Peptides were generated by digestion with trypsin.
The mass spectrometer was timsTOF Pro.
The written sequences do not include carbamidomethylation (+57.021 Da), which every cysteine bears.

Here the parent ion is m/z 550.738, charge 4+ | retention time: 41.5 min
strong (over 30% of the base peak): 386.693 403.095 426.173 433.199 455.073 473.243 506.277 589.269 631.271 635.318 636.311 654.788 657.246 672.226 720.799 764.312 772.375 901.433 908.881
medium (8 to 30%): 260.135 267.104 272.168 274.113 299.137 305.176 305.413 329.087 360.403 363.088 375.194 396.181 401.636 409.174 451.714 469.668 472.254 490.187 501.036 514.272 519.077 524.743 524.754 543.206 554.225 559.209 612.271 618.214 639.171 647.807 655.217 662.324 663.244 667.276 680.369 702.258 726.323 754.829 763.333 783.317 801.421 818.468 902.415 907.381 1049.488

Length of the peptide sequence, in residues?
The peptide has 18 residues.

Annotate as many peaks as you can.
506.277 (y4); 635.318 (y5); 772.375 (y6); 386.693 (y6 2+); 654.788 (y10 2+); 589.269 (y9 2+); 901.433 (y7); 754.829 (y12-H2O 2+); 490.187 (DSTW internal); 524.754 (y8 2+); 907.381 (y14 2+); 783.317 (b13 2+); 272.168 (y2)

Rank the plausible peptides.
{"ALDSTWSMMEFEHEPHPR": "99%"}

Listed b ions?
b13.

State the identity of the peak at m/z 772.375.
The signal at m/z 772.375 corresponds to y6, namely the last 6 residues (HEPHPR), charge 1+.

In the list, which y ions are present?
y2, y4, y5, y6, y7, y8, y9, y10 and y14.

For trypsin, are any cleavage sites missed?
Missed sites: 0.